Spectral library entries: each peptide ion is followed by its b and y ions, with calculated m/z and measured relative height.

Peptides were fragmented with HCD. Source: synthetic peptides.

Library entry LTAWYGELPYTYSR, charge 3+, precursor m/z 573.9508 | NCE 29
175.119	9	y1
215.139	45	b2
393.693	14	y6++
472.255	21	b4
526.262	20	y4
635.319	21	b5
689.325	31	y5
692.340	15	b6
786.378	100	y6
821.383	33	b7
934.467	6	b8
1085.526	13	y9

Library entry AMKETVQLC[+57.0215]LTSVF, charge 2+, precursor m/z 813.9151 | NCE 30
166.086	81	y1
203.085	20	b2
265.155	87	y2
331.180	19	b3
394.702	32	b7++
451.244	29	b8++
460.222	19	b4
531.260	36	b9++
561.270	56	b5
638.325	29	b11++
660.339	81	b6
788.397	78	b7
901.481	100	b8
1061.512	89	b9
1174.596	37	b10
1275.644	21	b11
1362.676	19	b12

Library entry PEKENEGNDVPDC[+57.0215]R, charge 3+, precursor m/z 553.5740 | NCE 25
175.119	1	y1
227.103	2	b2
274.118	22	y4++
323.652	2	y5++
335.150	19	y2
355.198	1	b3
364.167	2	b6++
392.677	2	b7++
449.699	3	b8++
450.177	3	y3
507.212	54	b9++
531.219	1	y9++
547.229	100	y4
556.746	20	b10++
598.283	1	b5
646.298	7	y5
662.786	4	b12++
716.810	2	y12++
727.326	2	b6
761.325	5	y6
781.331	3	y13++
784.347	1	b7
875.368	1	y7
898.390	1	b8
932.389	1	y8
1013.417	5	b9
1112.485	4	b10

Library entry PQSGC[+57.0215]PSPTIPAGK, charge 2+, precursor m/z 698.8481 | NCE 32
147.113	8	y1
204.134	16	y2
226.119	42	b2
275.171	6	y3
313.151	11	b3
370.172	4	b4
372.224	100	y4
485.308	4	y5
530.203	15	b5
683.409	10	y7
714.288	7	b7
770.441	3	y8
867.493	22	y9
912.388	6	b9
1025.472	11	b10
1027.524	3	y10
1084.546	6	y11
1171.578	18	y12

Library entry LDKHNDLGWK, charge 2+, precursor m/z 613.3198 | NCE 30
147.113	44	y1
229.118	8	b2
390.214	9	y3
435.217	34	y7++
499.264	81	y8++
503.298	44	y4
540.267	8	b9++
556.778	32	y9++
723.342	39	b6
732.367	36	y6
869.426	100	y7
1079.527	24	b9

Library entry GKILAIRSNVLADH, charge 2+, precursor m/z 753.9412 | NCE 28
156.077	100	y1
186.124	18	b2
271.104	49	y2
299.208	13	b3
342.141	33	y3
412.292	7	b4
455.225	19	y4
456.238	2	y8++
477.298	1	b9++
483.329	7	b5
526.832	8	b10++
554.293	4	y5
583.374	5	b11++
596.413	3	b6
604.841	6	y11++
618.893	3	b12++
661.383	18	y12++
676.406	17	b13++
725.430	2	y13++
752.514	6	b7
755.368	5	y7
839.546	2	b8
911.469	6	y8
953.589	5	b9
1024.553	6	y9
1052.657	15	b10
1095.591	16	y10
1165.742	26	b11
1208.675	14	y11
1236.779	32	b12
1321.759	4	y12
1351.806	69	b13

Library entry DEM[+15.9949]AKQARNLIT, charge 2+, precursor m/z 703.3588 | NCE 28
120.066	2	y1
233.150	4	y2
245.077	10	b2
392.112	21	b3
463.149	10	b4
472.288	2	y8++
473.724	2	b8++
507.806	3	y9++
530.746	10	b9++
581.324	21	y10++
587.288	69	b10++
591.244	2	b5
616.378	8	y5
643.830	100	b11++
645.845	21	y11++
687.415	16	y6
719.303	5	b6
790.340	2	b7
815.473	25	y7
943.568	10	y8
946.441	3	b8
1014.605	8	y9
1060.484	1	b9
1161.641	1	y10
1173.568	3	b10

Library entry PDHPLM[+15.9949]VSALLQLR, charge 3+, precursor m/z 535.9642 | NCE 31
175.119	12	y1
213.087	4	b2
265.176	6	y4++
280.645	11	b5++
288.203	11	y2
321.719	4	y5++
350.146	18	b3
354.163	96	b6++
403.697	14	b7++
416.262	47	y3
447.213	17	b8++
482.731	11	b9++
529.346	100	y4
539.273	2	b10++
560.283	19	b5
628.873	2	y11++
642.430	70	y5
707.318	41	b6
713.467	79	y6
800.499	61	y7
806.387	12	b7
893.419	4	b8
899.567	22	y8
964.456	20	b9
1046.603	2	y9
1077.540	9	b10

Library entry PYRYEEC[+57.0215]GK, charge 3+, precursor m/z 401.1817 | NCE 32
147.113	23	y1
204.134	17	y2
355.169	8	b5++
364.165	15	y3
417.224	3	b3
419.690	6	b6++
471.211	9	y7++
493.208	3	y4
552.743	100	y8++
709.330	5	b5
785.313	8	y6
838.373	8	b6

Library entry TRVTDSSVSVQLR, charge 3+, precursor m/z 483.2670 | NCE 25
175.119	3	y1
258.169	2	y4++
288.203	6	y2
301.685	7	y5++
330.669	1	b6++
351.219	5	y6++
374.185	4	b7++
416.262	24	y3
423.719	2	b8++
467.235	6	b9++
515.330	20	y4
573.299	16	b5
602.362	100	y5
660.331	11	b6
701.430	12	y6
747.363	47	b7
788.462	2	y7
846.432	14	b8
933.464	4	b9

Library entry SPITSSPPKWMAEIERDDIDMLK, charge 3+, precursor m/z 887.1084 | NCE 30
147.113	22	y1
185.092	18	b2
260.197	7	y2
298.176	22	b3
391.237	8	y3
399.224	20	b4
619.348	5	y5
724.359	5	y12++
763.390	6	b14++
995.492	9	y16++
1044.019	100	y17++
1087.535	42	y18++
1131.051	47	y19++
1135.044	36	b20++
1181.574	60	y20++
1200.564	25	b21++
1238.117	16	y21++

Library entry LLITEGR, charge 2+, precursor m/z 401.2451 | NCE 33
175.119	14	y1
227.175	30	b2
232.140	16	y2
288.161	1	y5++
340.259	1	b3
344.703	1	y6++
361.183	7	y3
462.231	48	y4
575.315	100	y5
688.399	18	y6

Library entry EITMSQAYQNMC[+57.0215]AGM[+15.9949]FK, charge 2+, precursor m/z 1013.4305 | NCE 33
147.113	8	y1
243.134	74	b2
294.181	44	y2
344.182	100	b3
441.217	25	y3
475.222	6	b4
498.238	89	y4
562.254	8	b5
569.275	73	y5
729.306	72	y6
761.350	25	b7
860.346	45	y7
974.389	86	y8
1102.448	69	y9
1265.511	86	y10
1336.548	68	y11
1464.607	18	y12
1551.639	32	y13

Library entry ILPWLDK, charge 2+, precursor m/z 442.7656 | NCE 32
147.113	10	y1
227.175	21	b2
262.140	19	y2
329.682	52	y5++
375.224	43	y3
386.224	1	y6++
510.307	1	b4
561.303	32	y4
658.356	100	y5
771.440	5	y6